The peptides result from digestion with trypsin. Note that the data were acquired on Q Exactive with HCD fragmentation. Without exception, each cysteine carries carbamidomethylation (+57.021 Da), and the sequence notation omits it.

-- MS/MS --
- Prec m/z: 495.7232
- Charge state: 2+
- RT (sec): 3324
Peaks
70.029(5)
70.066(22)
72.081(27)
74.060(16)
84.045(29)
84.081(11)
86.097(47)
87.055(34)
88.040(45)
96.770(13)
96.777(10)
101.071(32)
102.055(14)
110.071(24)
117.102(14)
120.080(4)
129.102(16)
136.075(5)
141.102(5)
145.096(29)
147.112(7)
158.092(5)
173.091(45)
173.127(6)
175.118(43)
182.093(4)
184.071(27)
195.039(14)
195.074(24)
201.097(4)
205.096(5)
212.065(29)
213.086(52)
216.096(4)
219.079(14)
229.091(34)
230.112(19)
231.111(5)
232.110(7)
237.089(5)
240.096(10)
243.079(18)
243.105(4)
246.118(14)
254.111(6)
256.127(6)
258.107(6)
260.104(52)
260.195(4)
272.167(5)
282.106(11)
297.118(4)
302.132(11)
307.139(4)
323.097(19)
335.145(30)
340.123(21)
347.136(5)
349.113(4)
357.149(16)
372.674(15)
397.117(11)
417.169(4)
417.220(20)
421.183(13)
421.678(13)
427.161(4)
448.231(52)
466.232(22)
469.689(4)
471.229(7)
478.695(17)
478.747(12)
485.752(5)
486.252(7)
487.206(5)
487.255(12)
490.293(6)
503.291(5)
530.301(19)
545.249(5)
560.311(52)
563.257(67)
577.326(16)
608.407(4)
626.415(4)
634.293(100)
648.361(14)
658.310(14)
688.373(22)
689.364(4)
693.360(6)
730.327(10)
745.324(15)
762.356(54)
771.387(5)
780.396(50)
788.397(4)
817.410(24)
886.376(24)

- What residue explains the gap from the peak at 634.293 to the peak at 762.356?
  The gap comes to 128.063. The residue that fits is glutamine (Q), residue mass 128.059.

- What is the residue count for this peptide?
  A total of 8 residues.

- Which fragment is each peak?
  y1+ 175.118
y2+ 335.145
y3+ 448.231
y4+ 563.257
y5+ 634.293
y6+ 762.356
b2+ 229.091
b3+ 357.149
y1-NH3+ 158.092
y4-H2O+ 545.249
y6-NH3+ 745.324
y6-H2O++ 372.674
b2-NH3+ 212.065
b3-NH3+ 340.123
a1+ 87.055
a2+ 201.097
precursor-NH3++ 487.206
imm. Q-NH3 84.045
imm. L/I 86.097
imm. D 88.040
imm. Q 101.071

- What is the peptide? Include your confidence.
  - NNQADLCR (confidence 0.99)